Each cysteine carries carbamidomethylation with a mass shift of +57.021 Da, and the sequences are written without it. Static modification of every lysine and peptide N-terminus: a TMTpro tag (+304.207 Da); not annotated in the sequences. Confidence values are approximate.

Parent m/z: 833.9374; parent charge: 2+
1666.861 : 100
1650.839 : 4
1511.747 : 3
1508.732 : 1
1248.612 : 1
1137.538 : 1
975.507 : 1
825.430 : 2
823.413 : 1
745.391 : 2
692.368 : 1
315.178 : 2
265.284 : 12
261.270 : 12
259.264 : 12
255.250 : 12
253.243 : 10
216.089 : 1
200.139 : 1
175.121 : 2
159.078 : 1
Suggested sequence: NLCMVTGGANLGR
Probability correct: 90%
Modified residues: only the fixed ones
Monoisotopic mass: 1665.8615 Da
Explained intensity: 60%
Bonds covered: 5 of 12
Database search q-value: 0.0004
Residues the ladder does not order: L2-C3, T6-G12
Peak assignments:
ion	m/z
y1 +R	175.121
y8	745.391
y10 +MV	975.507
y12 +LC	1248.612
b3 +NLC	692.368
b4 +M	823.413
parent-NH3++	825.430
parent	1666.861

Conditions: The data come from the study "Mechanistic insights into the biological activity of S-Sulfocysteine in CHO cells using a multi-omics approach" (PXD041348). The specimen is from Cricetulus griseus. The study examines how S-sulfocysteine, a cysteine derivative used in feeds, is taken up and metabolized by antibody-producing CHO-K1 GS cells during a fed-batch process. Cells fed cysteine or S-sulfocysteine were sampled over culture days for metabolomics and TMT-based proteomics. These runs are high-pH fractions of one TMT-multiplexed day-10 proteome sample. Sample conditions: run type: fraction series; strain: CHO-K1 GS; material: cells; extract: tryptic peptides, high pH reversed-phase fraction; fraction: fraction 4. The proteins had been digested by trypsin. Instrument for these spectra: timsTOF Pro.